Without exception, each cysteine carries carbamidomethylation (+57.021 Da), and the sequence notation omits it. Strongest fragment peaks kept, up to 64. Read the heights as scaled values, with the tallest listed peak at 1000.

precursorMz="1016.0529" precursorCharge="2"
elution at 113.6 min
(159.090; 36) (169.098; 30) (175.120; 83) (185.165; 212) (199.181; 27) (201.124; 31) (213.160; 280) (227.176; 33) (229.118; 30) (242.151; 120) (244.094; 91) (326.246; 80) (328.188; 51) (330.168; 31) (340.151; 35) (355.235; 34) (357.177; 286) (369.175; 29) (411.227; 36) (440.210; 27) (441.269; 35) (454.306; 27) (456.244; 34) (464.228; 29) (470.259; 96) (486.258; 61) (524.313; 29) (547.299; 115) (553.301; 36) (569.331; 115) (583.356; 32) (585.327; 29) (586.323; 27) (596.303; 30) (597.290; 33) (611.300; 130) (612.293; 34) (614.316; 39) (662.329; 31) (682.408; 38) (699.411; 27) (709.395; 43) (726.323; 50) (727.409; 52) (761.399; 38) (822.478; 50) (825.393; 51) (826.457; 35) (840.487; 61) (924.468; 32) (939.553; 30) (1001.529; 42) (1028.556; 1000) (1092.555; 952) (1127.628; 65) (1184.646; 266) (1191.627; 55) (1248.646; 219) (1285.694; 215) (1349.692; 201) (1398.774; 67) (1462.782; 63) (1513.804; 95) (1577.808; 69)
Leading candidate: VILQDLTGVPAVVDFAAM[+15.9949]R
Match confidence: 99%
Mods: oxidation on M18; Monoisotopic mass: 2030.0870 Da; Error: +2.1 ppm; Intensity explained: 85%; Cleavages seen: 14 of 18; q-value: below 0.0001; From protein: Cytoplasmic aconitate hydratase (A0A8R1WGX6); Organism: Bombyx mori
Ion assignments:
169.10,int(PA)
175.12,y(1)
185.17,a(2)
199.18,int(IL-CO)
201.12,int(DL-CO)
213.16,b(2)
227.18,int(IL)
229.12,int(DL)
242.15,int(LQ)
244.09,int(QD)
326.25,b(3)
330.17,int(DLT)
355.24,int(ILQ)
357.18,int(LQD)
454.31,b(4)
464.23,y(4)
547.30,y(5)-CH4SO
569.33,b(5)
611.30,y(5)
662.33,y(6)-CH4SO
682.41,b(6)
726.32,y(6)
761.40,y(7)-CH4SO
822.48,b(8)-H2O
825.39,y(7)
840.49,b(8)
924.47,y(8)
939.55,b(9)
1028.56,y(10)-CH4SO
1092.56,y(10)
1127.63,y(11)-CH4SO
1184.65,y(12)-CH4SO
1191.63,y(11)
1248.65,y(12)
1285.69,y(13)-CH4SO
1349.69,y(13)
1398.77,y(14)-CH4SO
1462.78,y(14)
1513.80,y(15)-CH4SO
1577.81,y(15)

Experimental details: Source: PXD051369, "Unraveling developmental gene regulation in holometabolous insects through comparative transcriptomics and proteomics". The sample was taken from Bombyx mori. Experimental condition: material: whole animal; time: pupa, day 3 post-pupation; stage: pupa. Digestion was done with trypsin. These are HCD spectra acquired on Orbitrap Exploris 480.